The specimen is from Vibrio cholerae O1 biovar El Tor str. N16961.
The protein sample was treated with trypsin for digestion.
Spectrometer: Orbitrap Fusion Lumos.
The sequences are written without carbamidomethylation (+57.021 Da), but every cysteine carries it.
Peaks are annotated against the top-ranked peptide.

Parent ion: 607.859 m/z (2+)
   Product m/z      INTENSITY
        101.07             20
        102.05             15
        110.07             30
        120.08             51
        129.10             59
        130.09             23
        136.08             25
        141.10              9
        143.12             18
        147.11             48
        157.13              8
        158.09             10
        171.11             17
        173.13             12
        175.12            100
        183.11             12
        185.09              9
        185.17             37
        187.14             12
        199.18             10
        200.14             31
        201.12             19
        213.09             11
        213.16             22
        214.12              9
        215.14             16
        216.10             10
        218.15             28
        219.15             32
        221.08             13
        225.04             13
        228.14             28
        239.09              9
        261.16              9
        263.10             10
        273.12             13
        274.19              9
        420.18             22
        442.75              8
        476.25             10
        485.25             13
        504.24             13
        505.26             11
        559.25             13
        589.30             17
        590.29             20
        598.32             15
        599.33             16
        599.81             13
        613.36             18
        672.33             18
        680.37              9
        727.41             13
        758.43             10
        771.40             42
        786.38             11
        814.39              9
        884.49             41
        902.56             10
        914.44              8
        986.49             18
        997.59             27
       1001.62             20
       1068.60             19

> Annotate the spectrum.
ion	m/z
y1	147.11
y2	218.15
b5	559.25
b6	672.33
b7	771.40
b8	884.49
b8 2+	442.75
b10	1068.60
y1-H2O	129.10
y1-NH3	130.09
y2-H2O	200.14
y2-NH3	201.12
a1	102.05

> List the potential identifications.
ERASDIVLLAK
Match probability: 0.98

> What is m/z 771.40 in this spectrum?
The peak at m/z 771.40 belongs to b7, i.e. the first 7 residues (ERASDIV), charge 1+.

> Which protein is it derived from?
Sigma-54 dependent transcriptional regulator (VC_0665, Q9KU59), residues 312 to 322.